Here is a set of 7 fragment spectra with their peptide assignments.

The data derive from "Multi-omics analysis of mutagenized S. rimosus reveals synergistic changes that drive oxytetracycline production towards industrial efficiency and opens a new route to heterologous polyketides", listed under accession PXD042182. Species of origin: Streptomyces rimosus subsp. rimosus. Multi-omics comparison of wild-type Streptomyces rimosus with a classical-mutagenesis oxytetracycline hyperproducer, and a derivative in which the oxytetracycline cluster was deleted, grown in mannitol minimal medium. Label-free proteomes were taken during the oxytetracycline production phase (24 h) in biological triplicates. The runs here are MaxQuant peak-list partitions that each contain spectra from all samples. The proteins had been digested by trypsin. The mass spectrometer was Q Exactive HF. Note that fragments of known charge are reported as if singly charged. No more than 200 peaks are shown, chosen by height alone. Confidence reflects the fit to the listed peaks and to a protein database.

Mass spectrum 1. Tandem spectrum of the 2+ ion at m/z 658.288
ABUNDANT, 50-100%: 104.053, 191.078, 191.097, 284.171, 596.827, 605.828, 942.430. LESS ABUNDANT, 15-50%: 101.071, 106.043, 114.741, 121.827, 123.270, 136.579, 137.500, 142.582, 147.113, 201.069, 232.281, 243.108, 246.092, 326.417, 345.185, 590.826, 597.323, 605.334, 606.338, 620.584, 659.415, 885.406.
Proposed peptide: MNQGADGADTAHK, 0.90
Elemental formula: C51H82N18O21S; Explained intensity: 33%; Bonds covered: 5 of 12
Fragment matches: 147.113 (y1+); 284.171 (y2+); 885.406 (y9+); 942.430 (y10+); 246.092 (b2+); 101.071 (immonium Q); 104.053 (immonium M)

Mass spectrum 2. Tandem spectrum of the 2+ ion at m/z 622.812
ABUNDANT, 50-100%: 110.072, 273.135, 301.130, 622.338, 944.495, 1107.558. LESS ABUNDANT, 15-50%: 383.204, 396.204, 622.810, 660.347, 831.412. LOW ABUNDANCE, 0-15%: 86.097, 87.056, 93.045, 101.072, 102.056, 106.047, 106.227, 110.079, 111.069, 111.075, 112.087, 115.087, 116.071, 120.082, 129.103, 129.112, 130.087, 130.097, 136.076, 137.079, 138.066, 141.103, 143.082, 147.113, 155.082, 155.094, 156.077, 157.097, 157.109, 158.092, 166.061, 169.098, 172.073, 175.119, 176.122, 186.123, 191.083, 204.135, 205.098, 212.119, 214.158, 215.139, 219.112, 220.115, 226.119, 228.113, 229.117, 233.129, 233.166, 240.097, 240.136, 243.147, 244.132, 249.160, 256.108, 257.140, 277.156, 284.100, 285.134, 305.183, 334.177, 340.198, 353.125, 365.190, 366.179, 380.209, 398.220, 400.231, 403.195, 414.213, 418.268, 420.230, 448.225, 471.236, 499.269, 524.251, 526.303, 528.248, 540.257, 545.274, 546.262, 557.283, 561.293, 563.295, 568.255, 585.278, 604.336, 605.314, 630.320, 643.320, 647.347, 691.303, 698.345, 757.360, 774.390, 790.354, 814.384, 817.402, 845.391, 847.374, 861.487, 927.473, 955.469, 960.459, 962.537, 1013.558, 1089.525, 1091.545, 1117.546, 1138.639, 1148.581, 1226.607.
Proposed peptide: HYLGNPYPQR, 0.99
Elemental formula: C57H81N17O15; Explained intensity: 76%; Bonds covered: 8 of 9
Fragment matches: 175.119 (y1+); 400.231 (y3+); 563.295 (y4+); 660.347 (y5+); 774.390 (y6+); 831.412 (y7+); 944.495 (y8+); 1107.558 (y9+); 301.130 (b2+); 414.213 (b3+); 471.236 (b4+); 585.278 (b5+); 845.391 (b7+); 157.109 (y1-H2O+); 158.092 (y1-NH3+); 383.204 (y3-NH3+); 546.262 (y4-NH3+); 643.320 (y5-NH3+); 757.360 (y6-NH3+); 814.384 (y7-NH3+); 927.473 (y8-NH3+); 396.204 (b3-H2O+); 568.255 (b5-NH3+); 273.135 (a2+); 557.283 (a5+); 817.402 (a7+); 622.810 (parent++); 172.073 (GN internal); 226.119 (PQ internal); 249.160 (YL-CO internal); 277.156 (YL internal); 334.177 (YLG internal); 86.097 (immonium L/I); 87.056 (immonium N); 101.072 (immonium Q); 110.072 (immonium H); 112.087 (immonium R-NH3); 129.112 (immonium R); 136.076 (immonium Y); 111.075 (immonium H isotope); 137.079 (immonium Y isotope); 176.122 (y1+ isotope)

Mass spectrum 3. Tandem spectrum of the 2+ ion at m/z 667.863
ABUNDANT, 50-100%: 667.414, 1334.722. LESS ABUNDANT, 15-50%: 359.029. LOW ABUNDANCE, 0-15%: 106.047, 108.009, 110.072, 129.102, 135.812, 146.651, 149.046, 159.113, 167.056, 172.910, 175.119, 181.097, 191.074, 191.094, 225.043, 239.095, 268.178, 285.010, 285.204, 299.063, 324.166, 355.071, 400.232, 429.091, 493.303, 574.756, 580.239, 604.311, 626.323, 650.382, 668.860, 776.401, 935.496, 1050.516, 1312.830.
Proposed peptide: KRPPTEPEPGAR, 0.90
Elemental formula: C57H95N19O18; Explained intensity: 38%; Bonds covered: 4 of 11
Fragment matches: 175.119 (y1+); 400.232 (y4+); 626.323 (y6+); 1050.516 (y10+); 285.204 (b2+); 935.496 (b8+); 268.178 (b2-NH3+); 1334.722 (parent+)

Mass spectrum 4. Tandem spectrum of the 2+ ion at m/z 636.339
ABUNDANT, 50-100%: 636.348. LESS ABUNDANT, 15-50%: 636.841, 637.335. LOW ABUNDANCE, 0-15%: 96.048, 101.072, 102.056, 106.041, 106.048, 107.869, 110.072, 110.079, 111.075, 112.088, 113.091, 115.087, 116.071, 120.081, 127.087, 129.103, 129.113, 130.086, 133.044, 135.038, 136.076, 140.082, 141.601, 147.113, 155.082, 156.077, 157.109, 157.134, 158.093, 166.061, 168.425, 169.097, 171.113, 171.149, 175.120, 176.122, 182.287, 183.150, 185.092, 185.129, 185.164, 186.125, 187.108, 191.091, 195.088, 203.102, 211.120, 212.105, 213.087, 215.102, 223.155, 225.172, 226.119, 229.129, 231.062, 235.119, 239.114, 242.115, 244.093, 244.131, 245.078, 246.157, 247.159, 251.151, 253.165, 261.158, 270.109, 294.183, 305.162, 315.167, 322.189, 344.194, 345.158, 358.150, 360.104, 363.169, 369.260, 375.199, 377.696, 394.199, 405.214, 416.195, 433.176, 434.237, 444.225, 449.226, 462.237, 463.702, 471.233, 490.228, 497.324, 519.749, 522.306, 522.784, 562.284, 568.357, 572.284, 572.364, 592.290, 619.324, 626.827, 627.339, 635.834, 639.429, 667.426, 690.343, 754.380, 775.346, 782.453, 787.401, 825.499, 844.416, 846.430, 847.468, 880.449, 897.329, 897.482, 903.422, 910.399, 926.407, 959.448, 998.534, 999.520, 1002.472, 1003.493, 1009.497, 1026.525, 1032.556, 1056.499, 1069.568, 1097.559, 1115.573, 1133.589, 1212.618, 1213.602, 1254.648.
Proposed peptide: RLVQAVDDEAR, 0.99
Elemental formula: C52H90N18O19; Explained intensity: 25%; Bonds covered: 9 of 10
Fragment matches: 175.120 (y1+); 246.157 (y2+); 375.199 (y3+); 490.228 (y4+); 903.422 (y8+); 1115.573 (y10+); 369.260 (b3+); 497.324 (b4+); 568.357 (b5+); 667.426 (b6+); 782.453 (b7+); 897.482 (b8+); 1026.525 (b9+); 1097.559 (b10+); 157.109 (y1-H2O+); 158.093 (y1-NH3+); 229.129 (y2-NH3+); 253.165 (b2-NH3+); 880.449 (b8-NH3+); 1009.497 (b9-NH3+); 129.113 (a1+); 639.429 (a6+); 998.534 (a9+); 1069.568 (a10+); 627.339 (parent-H2O++); 171.113 (AV internal); 187.108 (VD-CO internal); 215.102 (VD internal); 231.062 (DD internal); 245.078 (DE internal); 360.104 (DDE internal); 101.072 (immonium Q); 102.056 (immonium E); 112.088 (immonium R-NH3); 113.091 (immonium R-NH3 isotope); 176.122 (y1+ isotope); 247.159 (y2+ isotope)

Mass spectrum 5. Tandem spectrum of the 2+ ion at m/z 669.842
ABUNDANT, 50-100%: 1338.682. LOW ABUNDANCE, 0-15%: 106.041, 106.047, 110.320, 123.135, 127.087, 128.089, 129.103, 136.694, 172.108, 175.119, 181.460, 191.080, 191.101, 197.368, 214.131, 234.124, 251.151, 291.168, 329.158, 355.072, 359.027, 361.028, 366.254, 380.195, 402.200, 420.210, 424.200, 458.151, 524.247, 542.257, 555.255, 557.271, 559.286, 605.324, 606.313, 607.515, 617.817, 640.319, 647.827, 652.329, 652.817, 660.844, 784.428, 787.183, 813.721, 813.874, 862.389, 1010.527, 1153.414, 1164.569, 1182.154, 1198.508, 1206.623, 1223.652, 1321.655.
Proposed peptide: DGRPEPKPGTER, 0.90
Elemental formula: C55H91N19O20; Explained intensity: 75%; Bonds covered: 5 of 11
Fragment matches: 175.119 (y1+); 559.286 (y5+); 784.428 (y7+); 1010.527 (y9+); 1223.652 (y11+); 329.158 (b3+); 555.255 (b5+); 1164.569 (b11+); 542.257 (y5-NH3+); 1206.623 (y11-NH3+); 660.844 (parent-H2O++); 1338.682 (parent+)

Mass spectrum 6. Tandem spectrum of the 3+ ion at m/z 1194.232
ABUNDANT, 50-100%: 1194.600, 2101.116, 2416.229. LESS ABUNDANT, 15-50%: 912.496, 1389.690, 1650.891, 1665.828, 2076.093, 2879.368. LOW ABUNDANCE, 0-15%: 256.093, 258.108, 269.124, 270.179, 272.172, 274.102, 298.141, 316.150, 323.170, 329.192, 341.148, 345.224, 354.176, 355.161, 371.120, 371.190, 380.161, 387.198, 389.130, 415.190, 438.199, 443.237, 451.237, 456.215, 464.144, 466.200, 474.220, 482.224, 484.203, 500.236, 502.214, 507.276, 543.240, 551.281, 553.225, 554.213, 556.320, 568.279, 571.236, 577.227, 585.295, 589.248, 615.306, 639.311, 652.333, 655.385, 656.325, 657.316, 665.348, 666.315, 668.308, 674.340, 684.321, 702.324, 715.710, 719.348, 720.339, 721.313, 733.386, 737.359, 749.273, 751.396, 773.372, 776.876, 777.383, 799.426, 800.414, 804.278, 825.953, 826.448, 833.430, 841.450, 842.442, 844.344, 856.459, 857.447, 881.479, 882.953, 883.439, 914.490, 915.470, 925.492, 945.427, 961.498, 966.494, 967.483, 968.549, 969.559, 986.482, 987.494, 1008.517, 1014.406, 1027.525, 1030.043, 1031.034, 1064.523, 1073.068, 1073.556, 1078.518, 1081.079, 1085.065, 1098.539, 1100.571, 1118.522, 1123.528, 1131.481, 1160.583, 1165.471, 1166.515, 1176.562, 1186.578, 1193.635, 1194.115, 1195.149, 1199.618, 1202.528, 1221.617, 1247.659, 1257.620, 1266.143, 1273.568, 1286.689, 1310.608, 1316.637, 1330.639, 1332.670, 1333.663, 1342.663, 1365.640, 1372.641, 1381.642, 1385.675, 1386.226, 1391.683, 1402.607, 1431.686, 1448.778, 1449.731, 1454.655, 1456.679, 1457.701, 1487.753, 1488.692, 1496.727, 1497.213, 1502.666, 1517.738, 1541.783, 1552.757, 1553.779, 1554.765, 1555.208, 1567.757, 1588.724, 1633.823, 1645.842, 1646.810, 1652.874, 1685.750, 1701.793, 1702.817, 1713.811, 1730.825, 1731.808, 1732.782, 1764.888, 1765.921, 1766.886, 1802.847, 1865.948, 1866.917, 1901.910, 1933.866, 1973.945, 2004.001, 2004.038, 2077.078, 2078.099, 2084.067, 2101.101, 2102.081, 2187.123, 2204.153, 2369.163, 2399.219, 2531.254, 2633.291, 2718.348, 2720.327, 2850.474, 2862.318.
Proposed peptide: SLDGTDIC[+57.0215]STDPDQPLTVLYGHPADAGEVLNGPR, 0.99
Elemental formula: C152H238N42O56S; Explained intensity: 42%; Bonds covered: 24 of 33
Fragment matches: 272.172 (y2+); 329.192 (y3+); 443.237 (y4+); 556.320 (y5+); 655.385 (y6+); 841.450 (y8+); 912.496 (y9+); 1027.525 (y10+); 1098.539 (y11+); 1332.670 (y13+); 1389.690 (y14+); 1552.757 (y15+); 776.876 (y15++); 1665.828 (y16+); 833.430 (y16++); 1764.888 (y17+); 882.953 (y17++); 1865.948 (y18+); 2076.093 (y20+); 2204.153 (y21+); 2416.229 (y23+); 2531.254 (y24+); 1266.143 (y24++); 1316.637 (y25++); 2879.368 (y27+); 1496.727 (y28++); 316.150 (b3+); 474.220 (b5+); 589.248 (b6+); 702.324 (b7+); 1165.471 (b11+); 1372.641 (y14-NH3+); 1030.043 (y20-NH3++); 2187.123 (y21-NH3+); 2399.219 (y23-NH3+); 1199.618 (y23-H2O++); 1257.620 (y24-NH3++); 2862.318 (y27-NH3+); 1431.686 (y27-NH3++); 298.141 (b3-H2O+); 355.161 (b4-H2O+); 456.215 (b5-H2O+); 571.236 (b6-H2O+); 684.321 (b7-H2O+); 844.344 (b8-H2O+); 1454.655 (b28-H2O++); 674.340 (a7+); 256.093 (DGT-H2O internal); 258.108 (ADA internal); 269.124 (NGP internal); 274.102 (DGT internal); 341.148 (PDQ internal); 389.130 (DGTD internal); 438.199 (PDQP internal); 464.144 (C[+57.0215]STD internal); 551.281 (PDQPL internal); 652.333 (PDQPLT internal); 777.383 (y15++ isotope); 1333.663 (y13+ isotope)

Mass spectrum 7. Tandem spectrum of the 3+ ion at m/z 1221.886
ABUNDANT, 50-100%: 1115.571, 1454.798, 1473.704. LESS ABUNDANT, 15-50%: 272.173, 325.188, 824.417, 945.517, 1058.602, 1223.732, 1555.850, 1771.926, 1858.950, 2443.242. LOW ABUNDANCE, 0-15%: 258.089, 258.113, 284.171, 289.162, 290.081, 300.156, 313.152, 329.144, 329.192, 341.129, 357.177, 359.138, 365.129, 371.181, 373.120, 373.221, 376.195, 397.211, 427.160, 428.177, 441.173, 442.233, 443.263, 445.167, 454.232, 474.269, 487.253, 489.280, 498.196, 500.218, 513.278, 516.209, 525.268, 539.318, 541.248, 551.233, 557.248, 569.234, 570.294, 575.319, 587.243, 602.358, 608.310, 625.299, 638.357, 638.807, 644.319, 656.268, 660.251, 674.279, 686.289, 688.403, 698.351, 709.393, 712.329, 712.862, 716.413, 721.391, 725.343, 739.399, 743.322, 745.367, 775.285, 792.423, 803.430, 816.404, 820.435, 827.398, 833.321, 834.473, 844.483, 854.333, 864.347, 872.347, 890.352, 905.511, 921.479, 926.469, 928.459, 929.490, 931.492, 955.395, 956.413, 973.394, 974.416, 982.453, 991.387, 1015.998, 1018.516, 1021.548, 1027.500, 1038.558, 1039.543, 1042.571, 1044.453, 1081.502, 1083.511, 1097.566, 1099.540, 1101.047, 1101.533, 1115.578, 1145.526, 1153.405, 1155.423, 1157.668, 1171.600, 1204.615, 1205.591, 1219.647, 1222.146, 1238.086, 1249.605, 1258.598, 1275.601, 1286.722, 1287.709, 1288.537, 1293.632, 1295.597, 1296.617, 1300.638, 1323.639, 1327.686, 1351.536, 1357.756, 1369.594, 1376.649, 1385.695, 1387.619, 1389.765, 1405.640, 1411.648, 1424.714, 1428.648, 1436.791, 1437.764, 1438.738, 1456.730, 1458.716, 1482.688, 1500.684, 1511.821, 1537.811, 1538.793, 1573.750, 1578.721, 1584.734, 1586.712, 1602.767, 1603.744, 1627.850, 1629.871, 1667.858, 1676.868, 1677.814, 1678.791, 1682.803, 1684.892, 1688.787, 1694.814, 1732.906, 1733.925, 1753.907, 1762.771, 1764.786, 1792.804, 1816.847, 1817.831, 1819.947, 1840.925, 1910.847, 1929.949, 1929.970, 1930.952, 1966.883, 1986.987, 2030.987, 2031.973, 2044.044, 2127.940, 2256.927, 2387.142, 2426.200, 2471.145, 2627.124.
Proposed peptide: TIPQVEAIADPC[+57.0215]IEC[+57.0215]GFC[+57.0215]EPTC[+57.0215]PSQDLTTTPR, 0.99
Elemental formula: C153H243N41O55S4; Explained intensity: 35%; Bonds covered: 18 of 31
Fragment matches: 272.173 (y2+); 373.221 (y3+); 474.269 (y4+); 575.319 (y5+); 688.403 (y6+); 803.430 (y7+); 931.492 (y8+); 1018.516 (y9+); 1115.571 (y10+); 1275.601 (y11+); 1376.649 (y12+); 1473.704 (y13+); 1602.767 (y14+); 1762.771 (y15+); 1966.883 (y17+); 539.318 (b5+); 739.399 (b7+); 1038.558 (b10+); 1097.566 (y10-H2O+); 1258.598 (y11-NH3+); 1584.734 (y14-H2O+); 721.391 (b7-H2O+); 834.473 (b8-H2O+); 905.511 (b9-H2O+); 300.156 (VEA internal); 313.152 (PSQ internal); 325.188 (PQV internal); 341.129 (PTC[+57.0215]-H2O internal); 357.177 (QVE internal); 359.138 (PTC[+57.0215] internal); 365.129 (C[+57.0215]GF internal); 373.120 (DPC[+57.0215] internal); 397.211 (IADP internal); 428.177 (PSQD internal); 454.232 (PQVE internal); 500.218 (PC[+57.0215]IE internal); 525.268 (PQVEA internal); 638.357 (PQVEAI internal); 660.251 (PC[+57.0215]IEC[+57.0215] internal)